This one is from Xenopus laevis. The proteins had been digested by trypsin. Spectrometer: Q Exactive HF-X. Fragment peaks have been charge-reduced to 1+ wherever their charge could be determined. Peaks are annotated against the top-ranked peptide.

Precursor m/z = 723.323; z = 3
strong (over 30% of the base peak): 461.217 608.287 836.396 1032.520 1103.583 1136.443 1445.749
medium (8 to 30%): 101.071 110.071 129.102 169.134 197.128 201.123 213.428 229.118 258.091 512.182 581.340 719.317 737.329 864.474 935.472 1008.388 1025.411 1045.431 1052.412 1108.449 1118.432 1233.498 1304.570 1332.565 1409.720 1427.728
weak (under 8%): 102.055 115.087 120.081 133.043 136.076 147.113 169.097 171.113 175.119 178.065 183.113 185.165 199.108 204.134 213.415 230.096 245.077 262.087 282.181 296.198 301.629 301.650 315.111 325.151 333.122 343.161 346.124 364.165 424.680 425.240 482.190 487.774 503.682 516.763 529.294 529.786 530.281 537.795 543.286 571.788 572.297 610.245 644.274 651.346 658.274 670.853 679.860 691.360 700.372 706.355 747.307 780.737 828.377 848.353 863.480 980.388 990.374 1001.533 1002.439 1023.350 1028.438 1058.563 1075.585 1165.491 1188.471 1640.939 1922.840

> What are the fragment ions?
[(147.11, "y_1 +K"), (204.13, "y_2 +G"), (364.17, "y_3 +C(cam)"), (461.22, "y_4 +P"), (608.29, "y_5 +F"), (737.33, "y_6 +E"), (836.40, "y_7 +V"), (935.47, "y_8 +V"), (1032.52, "y_9 +P"), (516.76, "y_9++"), (229.12, "b_2 +LD"), (610.25, "b_5 +EDH"), (747.31, "b_6 +H"), (848.35, "b_7 +T"), (424.68, "b_7++"), (1008.39, "b_8 +C(cam)"), (1136.44, "b_9 +Q"), (1233.50, "b_10 +P"), (1332.57, "b_11 +V"), (129.10, "y_1-H2O"), (719.32, "y_6-H2O"), (571.79, "y_10-H2O++"), (990.37, "b_8-H2O"), (1118.43, "b_9-H2O"), (658.27, "b_11-NH3++"), (201.12, "a_2"), (980.39, "a_8"), (1108.45, "a_9"), (1304.57, "a_11"), (169.13, "int(PV-CO)"), (197.13, "int(PV)"), (230.10, "int(PC(cam)-CO)"), (245.08, "int(DE)"), (258.09, "int(PC(cam))"), (262.09, "int(TC(cam))"), (296.20, "int(PVV)"), (315.11, "int(PC(cam)G)"), (425.24, "int(PVVE)"), (101.07, "immonium Q"), (102.06, "immonium E"), (110.07, "immonium H"), (120.08, "immonium F"), (133.04, "immonium C(cam)")]

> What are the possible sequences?
LDEDHHTC(cam)QPVVEFPC(cam)GK [99%]

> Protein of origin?
Vitamin K-dependent protein C (proc.S, Q7SY86), residues 167 to 184; the same sequence is also encoded elsewhere (other genes: 1).

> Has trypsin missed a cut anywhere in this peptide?
Zero.

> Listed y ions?
y1, y2, y3, y4, y5, y6, y7, y8 and y9.

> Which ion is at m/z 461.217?
Identity of m/z 461.217: y_4 - the last 4 residues (PCGK), charge 1+.